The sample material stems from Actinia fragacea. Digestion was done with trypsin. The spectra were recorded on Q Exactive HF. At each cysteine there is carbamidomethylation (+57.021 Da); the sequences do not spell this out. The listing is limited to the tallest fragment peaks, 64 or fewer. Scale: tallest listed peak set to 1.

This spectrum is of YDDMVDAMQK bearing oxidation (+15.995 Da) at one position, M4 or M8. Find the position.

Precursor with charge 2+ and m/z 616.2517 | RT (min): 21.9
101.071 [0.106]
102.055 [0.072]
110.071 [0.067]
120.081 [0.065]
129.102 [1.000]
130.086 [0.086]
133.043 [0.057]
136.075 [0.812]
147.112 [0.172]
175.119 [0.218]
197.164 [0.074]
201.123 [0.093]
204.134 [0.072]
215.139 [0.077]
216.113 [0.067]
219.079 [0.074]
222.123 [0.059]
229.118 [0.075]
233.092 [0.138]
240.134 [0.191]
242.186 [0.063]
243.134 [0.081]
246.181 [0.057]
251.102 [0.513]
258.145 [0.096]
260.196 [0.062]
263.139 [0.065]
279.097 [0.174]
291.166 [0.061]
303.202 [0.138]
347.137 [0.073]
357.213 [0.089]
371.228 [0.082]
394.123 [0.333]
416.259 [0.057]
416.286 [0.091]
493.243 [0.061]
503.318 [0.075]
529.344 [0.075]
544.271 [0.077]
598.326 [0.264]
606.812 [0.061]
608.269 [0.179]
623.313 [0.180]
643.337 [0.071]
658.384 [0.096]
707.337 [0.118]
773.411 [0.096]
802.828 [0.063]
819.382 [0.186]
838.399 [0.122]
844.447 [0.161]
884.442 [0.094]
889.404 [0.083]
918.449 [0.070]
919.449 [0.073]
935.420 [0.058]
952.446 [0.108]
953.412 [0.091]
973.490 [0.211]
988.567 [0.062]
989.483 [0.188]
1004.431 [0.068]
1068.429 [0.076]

For y4 at 493.243, y5 at 608.269 and y6 at 707.337, M8 gives a match and placement on M4 gives none. Modification site M8, peptide YDDMVDAM(ox)QK.

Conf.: 0.99
Ion assignments:
129.102: y1-H2O
136.075: Y immonium
251.102: a2
394.123: b3
608.269: y5
279.097: b2
147.112: y1
707.337: y6
101.071: Q immonium
258.145: y2-NH3
953.412: y8
130.086: y1-NH3
889.404: y8-CH4SO
544.271: y5-CH4SO
1068.429: y9
347.137: internal AM(ox)Q
643.337: y6-CH4SO
1004.431: y9-CH4SO
493.243: y4